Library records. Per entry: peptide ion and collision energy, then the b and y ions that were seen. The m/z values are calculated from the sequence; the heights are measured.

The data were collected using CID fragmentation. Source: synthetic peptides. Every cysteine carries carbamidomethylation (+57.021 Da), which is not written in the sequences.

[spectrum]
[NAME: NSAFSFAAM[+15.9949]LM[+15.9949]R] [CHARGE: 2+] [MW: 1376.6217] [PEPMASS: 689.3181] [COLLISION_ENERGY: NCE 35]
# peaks
202.082; 0.09 "b2" / 273.119; 0.29 "b3" / 322.154; 0.13 "y2" / 420.188; 0.21 "b4" / 435.238; 0.29 "y3"
436.212; 0.07 "y7^2+" / 479.728; 0.05 "y8^2+" / 507.220; 0.10 "b5" / 553.262; 0.08 "y9^2+" / 582.274; 0.51 "y4"
588.781; 0.24 "y10^2+" / 632.297; 0.10 "y11^2+" / 653.311; 0.69 "y5" / 654.288; 0.37 "b6" / 724.348; 0.74 "y6"
725.325; 0.35 "b7" / 796.362; 0.13 "b8" / 871.416; 0.52 "y7" / 943.398; 0.15 "b9" / 958.448; 1.00 "y8"
1056.482; 0.16 "b10" / 1105.517; 0.61 "y9" / 1176.554; 0.09 "y10" / 1203.517; 0.21 "b11"

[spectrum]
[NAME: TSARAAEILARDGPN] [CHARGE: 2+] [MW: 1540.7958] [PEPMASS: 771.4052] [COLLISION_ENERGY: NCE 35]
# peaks
287.135; 0.01 "y3" / 416.225; 0.05 "b4" / 487.262; 0.02 "b5" / 558.263; 0.05 "y5" / 570.828; 0.15 "b11^2+"
628.341; 1.00 "b12^2+" / 629.300; 0.70 "y6" / 641.847; 0.02 "y12^2+" / 656.852; 0.07 "b13^2+" / 677.365; 0.04 "y13^2+"
687.342; 0.26 "b7" / 705.378; 0.30 "b14^2+" / 720.881; 0.02 "y14^2+" / 742.384; 0.10 "y7" / 800.426; 0.07 "b8"
855.468; 0.14 "y8" / 913.510; 0.10 "b9" / 984.511; 0.09 "y9" / 1055.548; 0.05 "y10" / 1126.585; 0.08 "y11"

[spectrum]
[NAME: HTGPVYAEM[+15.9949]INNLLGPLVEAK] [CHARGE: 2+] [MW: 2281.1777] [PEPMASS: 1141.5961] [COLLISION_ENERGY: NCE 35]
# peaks
347.193; 0.03 "y3" / 446.261; 0.08 "y4" / 492.257; 0.06 "b5" / 655.320; 0.08 "b6" / 656.398; 0.33 "y6"
713.419; 1.00 "y7" / 714.400; 0.28 "y13^2+" / 726.357; 0.08 "b7" / 728.848; 0.03 "b13^2+" / 826.503; 0.36 "y8"
855.400; 0.14 "b8" / 895.971; 0.03 "y16^2+" / 918.969; 0.08 "b17^2+" / 939.587; 0.17 "y9" / 945.506; 0.08 "y17^2+"
968.503; 0.06 "b18^2+" / 1002.435; 0.11 "b9" / 1022.543; 0.08 "y19^2+" / 1033.025; 0.03 "b19^2+" / 1053.630; 0.17 "y10"
1068.543; 0.06 "b20^2+" / 1073.067; 0.11 "y20^2+" / 1115.519; 0.17 "b10" / 1167.673; 0.22 "y11" / 1229.562; 0.08 "b11"
1280.757; 0.19 "y12" / 1343.605; 0.08 "b12" / 1427.793; 0.17 "y13" / 1456.689; 0.25 "b13" / 1556.835; 0.14 "y14"
1569.773; 0.72 "b14" / 1626.794; 0.25 "b15" / 1627.872; 0.39 "y15" / 1790.936; 0.14 "y16" / 1836.931; 0.06 "b17"
1936.000; 0.08 "b18" / 1987.057; 0.03 "y18"

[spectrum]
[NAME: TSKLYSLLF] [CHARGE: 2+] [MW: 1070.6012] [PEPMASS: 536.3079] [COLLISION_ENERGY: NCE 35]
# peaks
166.086; 0.23 "y1" / 189.087; 0.04 "b2" / 215.637; 0.03 "b4^2+" / 279.170; 0.25 "y2" / 317.182; 0.13 "b3"
392.254; 0.03 "y3" / 397.226; 0.10 "b7^2+" / 430.266; 0.10 "b4" / 453.768; 0.71 "b8^2+" / 479.286; 0.26 "y4"
593.329; 0.38 "b5" / 642.350; 0.06 "y5" / 680.361; 0.06 "b6" / 755.434; 0.05 "y6" / 793.445; 0.52 "b7"
883.529; 0.10 "y7" / 906.529; 1.00 "b8"

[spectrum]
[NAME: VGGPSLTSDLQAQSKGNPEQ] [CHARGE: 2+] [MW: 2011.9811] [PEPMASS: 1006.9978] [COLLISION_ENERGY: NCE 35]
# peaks
373.172; 0.40 "y3" / 398.203; 0.03 "b5" / 487.215; 0.02 "y4" / 511.287; 0.09 "b6" / 544.236; 0.02 "y5"
600.304; 0.01 "y11^2+" / 612.335; 0.05 "b7" / 657.818; 0.03 "y12^2+" / 672.331; 0.16 "y6" / 699.367; 0.03 "b8"
701.334; 0.01 "y13^2+" / 751.858; 0.01 "y14^2+" / 759.363; 0.41 "y7" / 808.400; 0.05 "y15^2+" / 814.394; 0.18 "b9"
820.916; 0.16 "b17^2+" / 851.916; 0.02 "y16^2+" / 869.442; 0.17 "b18^2+" / 887.422; 0.24 "y8" / 900.442; 0.42 "y17^2+"
927.478; 0.12 "b10" / 928.953; 0.79 "y18^2+" / 933.963; 0.54 "b19^2+" / 957.464; 0.16 "y19^2+" / 958.459; 0.57 "y9"
1055.537; 0.21 "b11" / 1086.517; 0.21 "y10" / 1126.574; 0.14 "b12" / 1199.601; 0.33 "y11" / 1254.632; 0.18 "b13"
1314.628; 0.23 "y12" / 1341.664; 0.05 "b14" / 1401.661; 0.30 "y13" / 1469.759; 0.20 "b15" / 1502.708; 0.45 "y14"
1526.781; 0.07 "b16" / 1615.792; 0.07 "y15" / 1640.824; 1.00 "b17" / 1702.824; 0.01 "y16"

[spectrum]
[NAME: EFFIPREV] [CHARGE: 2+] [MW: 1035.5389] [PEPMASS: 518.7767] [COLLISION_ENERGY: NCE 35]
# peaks
277.118; 0.03 "b2" / 424.187; 0.06 "b3" / 460.237; 0.02 "b7^2+" / 500.283; 1.00 "y4" / 537.271; 0.05 "b4"
613.367; 0.06 "y5" / 760.435; 0.08 "y6"

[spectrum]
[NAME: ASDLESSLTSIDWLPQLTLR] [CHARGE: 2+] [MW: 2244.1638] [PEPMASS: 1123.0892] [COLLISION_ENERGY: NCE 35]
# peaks
389.251; 0.04 "y3" / 502.335; 0.02 "y4" / 603.262; 0.01 "b6" / 690.294; 0.01 "b7" / 727.446; 1.00 "y6"
803.378; 0.04 "b8" / 840.530; 0.26 "y7" / 904.426; 0.05 "b9" / 986.541; 0.03 "y17^2+" / 991.458; 0.04 "b10"
1026.609; 0.11 "y8" / 1087.571; 0.07 "y19^2+" / 1104.542; 0.06 "b11" / 1141.636; 0.24 "y9" / 1219.569; 0.04 "b12"
1254.720; 0.08 "y10" / 1341.753; 0.17 "y11" / 1405.648; 0.08 "b13" / 1442.800; 0.16 "y12" / 1518.732; 0.25 "b14"
1555.884; 0.05 "y13" / 1642.916; 0.04 "y14" / 1729.948; 0.03 "y15" / 1856.928; 0.02 "b17" / 1858.991; 0.02 "y16"

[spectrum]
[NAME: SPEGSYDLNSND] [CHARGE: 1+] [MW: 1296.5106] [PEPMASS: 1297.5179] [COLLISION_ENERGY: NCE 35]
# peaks
449.163; 0.05 "y4" / 458.188; 0.07 "b5" / 562.247; 0.05 "y5" / 621.251; 0.23 "b6" / 677.274; 0.06 "y6"
736.278; 1.00 "b7" / 840.337; 0.13 "y7" / 849.362; 0.75 "b8" / 927.369; 0.28 "y8" / 963.405; 0.65 "b9"
984.391; 0.58 "y9" / 1050.438; 0.43 "b10" / 1113.433; 0.36 "y10" / 1164.480; 0.75 "b11" / 1210.486; 0.19 "y11"

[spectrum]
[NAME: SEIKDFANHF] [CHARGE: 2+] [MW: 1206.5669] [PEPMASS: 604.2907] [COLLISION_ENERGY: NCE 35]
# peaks
217.082; 0.12 "b2" / 303.145; 0.09 "y2" / 330.166; 0.04 "b3" / 417.188; 0.05 "y3" / 439.711; 0.12 "y7^2+"
453.222; 0.02 "b8^2+" / 458.261; 0.04 "b4" / 488.225; 0.08 "y4" / 496.253; 0.68 "y8^2+" / 521.751; 1.00 "b9^2+"
560.775; 0.03 "y9^2+" / 573.288; 0.15 "b5" / 635.294; 0.16 "y5" / 720.356; 0.04 "b6" / 750.321; 0.36 "y6"
791.393; 0.05 "b7" / 878.416; 0.16 "y7" / 905.436; 0.12 "b8" / 991.500; 0.07 "y8" / 1042.495; 0.05 "b9"

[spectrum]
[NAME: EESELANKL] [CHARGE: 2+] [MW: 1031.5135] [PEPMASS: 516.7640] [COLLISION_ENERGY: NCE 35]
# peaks
259.092; 0.11 "b2" / 260.197; 0.39 "y2" / 344.205; 0.03 "y6^2+" / 346.124; 0.02 "b3" / 374.240; 0.62 "y3"
387.721; 0.22 "y7^2+" / 445.277; 1.00 "y4" / 451.217; 0.77 "b8^2+" / 452.243; 0.14 "y8^2+" / 475.167; 0.05 "b4"
558.361; 0.49 "y5" / 588.251; 0.06 "b5" / 659.288; 0.13 "b6" / 687.404; 0.08 "y6" / 773.331; 0.10 "b7"
774.436; 0.33 "y7" / 901.426; 0.18 "b8" / 903.478; 0.03 "y8"

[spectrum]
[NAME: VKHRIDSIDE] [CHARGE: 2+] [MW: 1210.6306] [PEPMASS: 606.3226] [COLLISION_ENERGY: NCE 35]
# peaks
228.171; 0.08 "b2" / 263.087; 0.11 "y2" / 375.224; 0.03 "b6^2+" / 418.741; 0.04 "b7^2+" / 463.203; 0.10 "y4"
475.283; 0.32 "b8^2+" / 492.741; 0.10 "y8^2+" / 521.331; 0.05 "b4" / 532.796; 1.00 "b9^2+" / 556.788; 0.13 "y9^2+"
578.230; 0.03 "y5" / 634.415; 0.05 "b5" / 749.442; 0.43 "b6" / 836.474; 0.03 "b7" / 847.416; 0.07 "y7"
949.558; 0.09 "b8" / 984.474; 0.42 "y8" / 1064.585; 0.01 "b9"

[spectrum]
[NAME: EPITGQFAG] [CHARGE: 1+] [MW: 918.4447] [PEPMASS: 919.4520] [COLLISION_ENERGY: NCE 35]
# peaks
294.145; 0.08 "y3" / 340.187; 0.53 "b3" / 422.203; 0.08 "y4" / 441.234; 0.03 "b4" / 479.225; 0.06 "y5"
580.273; 0.58 "y6" / 626.314; 0.28 "b6" / 693.357; 0.08 "y7" / 773.383; 0.67 "b7" / 790.409; 0.06 "y8"
844.420; 1.00 "b8"

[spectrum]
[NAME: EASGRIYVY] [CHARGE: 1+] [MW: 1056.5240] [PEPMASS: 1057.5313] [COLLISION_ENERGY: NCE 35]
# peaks
501.242; 0.22 "b5" / 614.326; 0.09 "b6" / 713.398; 0.02 "y5" / 770.420; 0.07 "y6" / 777.389; 0.25 "b7"
857.452; 0.08 "y7" / 876.457; 0.89 "b8" / 928.489; 1.00 "y8"